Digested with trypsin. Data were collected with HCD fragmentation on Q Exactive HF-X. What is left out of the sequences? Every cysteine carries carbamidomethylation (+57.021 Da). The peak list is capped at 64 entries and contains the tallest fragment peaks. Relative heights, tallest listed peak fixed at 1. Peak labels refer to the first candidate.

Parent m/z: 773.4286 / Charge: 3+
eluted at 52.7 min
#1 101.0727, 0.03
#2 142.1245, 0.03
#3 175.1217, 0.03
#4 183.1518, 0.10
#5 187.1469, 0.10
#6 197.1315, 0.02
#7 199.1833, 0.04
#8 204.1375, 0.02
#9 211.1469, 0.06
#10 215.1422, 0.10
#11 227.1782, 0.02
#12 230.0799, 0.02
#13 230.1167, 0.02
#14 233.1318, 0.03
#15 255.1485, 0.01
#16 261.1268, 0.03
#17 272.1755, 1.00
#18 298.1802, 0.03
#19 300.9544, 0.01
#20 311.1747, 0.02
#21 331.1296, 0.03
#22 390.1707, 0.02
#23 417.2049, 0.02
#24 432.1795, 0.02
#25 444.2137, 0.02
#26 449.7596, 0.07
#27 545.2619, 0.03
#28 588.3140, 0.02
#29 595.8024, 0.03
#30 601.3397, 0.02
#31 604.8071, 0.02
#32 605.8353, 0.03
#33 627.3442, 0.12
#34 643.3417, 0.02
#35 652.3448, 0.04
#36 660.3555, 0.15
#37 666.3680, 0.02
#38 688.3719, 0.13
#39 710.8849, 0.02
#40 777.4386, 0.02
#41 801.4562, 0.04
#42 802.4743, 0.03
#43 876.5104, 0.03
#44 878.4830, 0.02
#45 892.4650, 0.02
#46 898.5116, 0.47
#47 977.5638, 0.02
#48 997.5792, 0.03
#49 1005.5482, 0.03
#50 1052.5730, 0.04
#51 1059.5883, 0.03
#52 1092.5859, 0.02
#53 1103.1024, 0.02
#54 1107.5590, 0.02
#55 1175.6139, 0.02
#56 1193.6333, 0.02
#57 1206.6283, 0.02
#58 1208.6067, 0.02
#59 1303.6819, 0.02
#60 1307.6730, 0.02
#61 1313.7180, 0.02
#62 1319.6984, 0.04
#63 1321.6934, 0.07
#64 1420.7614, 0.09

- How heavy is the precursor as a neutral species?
  Computed: 2317.264 Da. Method: (m/z − 1.00728) × 3.

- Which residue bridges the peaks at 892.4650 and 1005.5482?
  The step is 113.0832; leucine or isoleucine (L/I) has residue mass 113.0841 and matches it.

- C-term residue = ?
  Arginine (R)

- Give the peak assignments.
  immonium Q = 101.0727 | y1 = 175.1217 | int(PI-CO) = 183.1518 | a2 = 187.1469 | b2-H2O = 197.1315 | int(PI) = 211.1469 | b2 = 215.1422 | int(ND) = 230.0799 | int(TQ) = 230.1167 | y2-NH3 = 255.1485 | y2 = 272.1755 | int(PIS) = 298.1802 | b3-H2O = 311.1747 | int(TND) = 331.1296 | int(STLD) = 417.2049 | int(TNDT) = 432.1795 | b4 = 444.2137 | y8²⁺ = 449.7596 | b5 = 545.2619 | b11-H2O²⁺ = 588.3140 | y5 = 601.3397 | int(PISTLD) = 627.3442 | b12-H2O²⁺ = 652.3448 | y6 = 688.3719 | b13²⁺ = 710.8849 | y7 = 801.4562 | b8 = 892.4650 | y8 = 898.5116 | y9 = 997.5792 | b9 = 1005.5482 | y19²⁺ = 1052.5730 | b10 = 1092.5859 | y20²⁺ = 1103.1024 | b11-H2O = 1175.6139 | b11 = 1193.6333 | b12-H2O = 1303.6819 | y12 = 1313.7180 | b12 = 1321.6934 | b13 = 1420.7614

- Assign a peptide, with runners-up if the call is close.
  ITNDTPIHLSTQVPISTLDPR (near certain, 99%)